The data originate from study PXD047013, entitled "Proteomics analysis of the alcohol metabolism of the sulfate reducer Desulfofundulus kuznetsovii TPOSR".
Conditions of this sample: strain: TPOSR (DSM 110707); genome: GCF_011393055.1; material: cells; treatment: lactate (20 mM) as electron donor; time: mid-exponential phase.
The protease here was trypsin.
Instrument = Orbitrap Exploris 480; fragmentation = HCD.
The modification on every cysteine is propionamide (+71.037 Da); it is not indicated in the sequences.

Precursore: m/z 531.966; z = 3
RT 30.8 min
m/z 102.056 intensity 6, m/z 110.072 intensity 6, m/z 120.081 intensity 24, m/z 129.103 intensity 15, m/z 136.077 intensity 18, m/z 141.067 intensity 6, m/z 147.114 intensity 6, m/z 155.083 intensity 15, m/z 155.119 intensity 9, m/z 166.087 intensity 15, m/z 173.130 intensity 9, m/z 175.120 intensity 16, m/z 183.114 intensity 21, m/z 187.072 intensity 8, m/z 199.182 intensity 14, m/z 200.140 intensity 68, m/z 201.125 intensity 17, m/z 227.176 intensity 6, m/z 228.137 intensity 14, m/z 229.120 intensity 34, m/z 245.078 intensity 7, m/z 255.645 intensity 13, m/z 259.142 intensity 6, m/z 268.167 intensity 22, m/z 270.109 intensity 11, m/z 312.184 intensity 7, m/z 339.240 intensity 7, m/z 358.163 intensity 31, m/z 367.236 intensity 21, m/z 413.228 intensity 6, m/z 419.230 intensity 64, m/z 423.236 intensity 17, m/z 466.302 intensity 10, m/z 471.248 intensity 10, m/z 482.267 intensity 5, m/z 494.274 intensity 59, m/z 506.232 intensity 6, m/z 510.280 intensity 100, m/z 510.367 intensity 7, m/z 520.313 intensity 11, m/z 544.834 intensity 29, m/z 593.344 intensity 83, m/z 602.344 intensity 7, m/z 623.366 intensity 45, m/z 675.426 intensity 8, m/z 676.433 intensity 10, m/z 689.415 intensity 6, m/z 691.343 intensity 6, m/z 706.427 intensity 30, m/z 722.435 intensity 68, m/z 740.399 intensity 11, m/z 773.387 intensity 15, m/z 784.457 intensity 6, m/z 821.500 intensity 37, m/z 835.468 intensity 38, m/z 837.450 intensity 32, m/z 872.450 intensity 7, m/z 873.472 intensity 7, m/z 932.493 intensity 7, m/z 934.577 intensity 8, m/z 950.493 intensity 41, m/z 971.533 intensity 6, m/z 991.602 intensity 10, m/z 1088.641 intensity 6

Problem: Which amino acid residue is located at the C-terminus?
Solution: Arginine (R)

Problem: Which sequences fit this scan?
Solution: NLYDPGLVVLPTHR [99%]

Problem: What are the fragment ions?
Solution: 110.072 immonium H, 136.077 immonium Y, 155.083 int PG, 175.120 y(1)+, 200.140 a(2)+, 228.137 b(2)+, 255.645 y(4)++, 268.167 int PGL, 270.109 int DPG, 312.184 y(2)+, 367.236 int PGLV, 413.228 y(3)+, 466.302 int PGLVV, 506.232 b(4)+, 510.280 y(4)+, 544.834 y(10)++, 593.344 y(11)-H2O++, 602.344 y(11)++, 623.366 y(5)+, 722.435 y(6)+, 773.387 b(7)+, 821.500 y(7)+, 872.450 b(8)+, 934.577 y(8)+, 971.533 b(9)+, 991.602 y(9)+, 1088.641 y(10)+

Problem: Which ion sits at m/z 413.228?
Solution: The m/z 413.228 peak is y(3)+, meaning the last 3 residues (THR), charge 1+.